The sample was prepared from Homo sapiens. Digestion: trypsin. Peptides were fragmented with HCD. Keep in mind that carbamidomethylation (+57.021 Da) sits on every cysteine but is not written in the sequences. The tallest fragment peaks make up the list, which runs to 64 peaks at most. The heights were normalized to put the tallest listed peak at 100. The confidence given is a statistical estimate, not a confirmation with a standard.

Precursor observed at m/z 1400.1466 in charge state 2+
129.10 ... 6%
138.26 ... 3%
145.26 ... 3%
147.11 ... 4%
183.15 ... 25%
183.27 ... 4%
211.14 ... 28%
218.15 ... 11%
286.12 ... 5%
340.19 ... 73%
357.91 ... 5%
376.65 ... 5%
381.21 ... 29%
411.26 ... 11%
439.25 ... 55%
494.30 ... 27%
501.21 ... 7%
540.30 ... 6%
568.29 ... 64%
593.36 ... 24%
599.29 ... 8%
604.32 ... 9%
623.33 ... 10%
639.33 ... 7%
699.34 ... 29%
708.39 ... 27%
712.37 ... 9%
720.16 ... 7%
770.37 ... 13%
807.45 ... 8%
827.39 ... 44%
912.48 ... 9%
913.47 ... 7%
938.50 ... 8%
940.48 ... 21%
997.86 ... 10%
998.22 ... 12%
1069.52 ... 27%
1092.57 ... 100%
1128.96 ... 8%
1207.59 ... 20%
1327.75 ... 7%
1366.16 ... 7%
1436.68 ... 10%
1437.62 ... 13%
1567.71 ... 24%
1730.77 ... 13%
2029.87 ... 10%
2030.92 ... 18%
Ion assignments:
129.10 → y1-H2O
147.11 → y1
183.15 → a2
211.14 → b2
218.15 → y2
286.12 → int PGM
340.19 → b3
381.21 → y3
411.26 → a4
439.25 → b4
494.30 → y4
540.30 → a5
568.29 → b5
593.36 → y5
599.29 → int PGMVDV
699.34 → b6
708.39 → y6
770.37 → b7
807.45 → y7
827.39 → b8
912.48 → a9
938.50 → y8
940.48 → b9
1069.52 → b10
1092.57 → y10
1207.59 → y11
1436.68 → y13
1567.71 → y14
1730.77 → y15
Shortlist:
#1 PLEVEMAGIEYMNDDPGMVDVLYAK	99%
Molecular formula: C123H191N27O41S3
Calculated mass: 2798.2853 Da
Matched intensity: 82%
Taxon: Homo sapiens
Residues the ladder does not order: P1-L2, N13-D14, P16-G17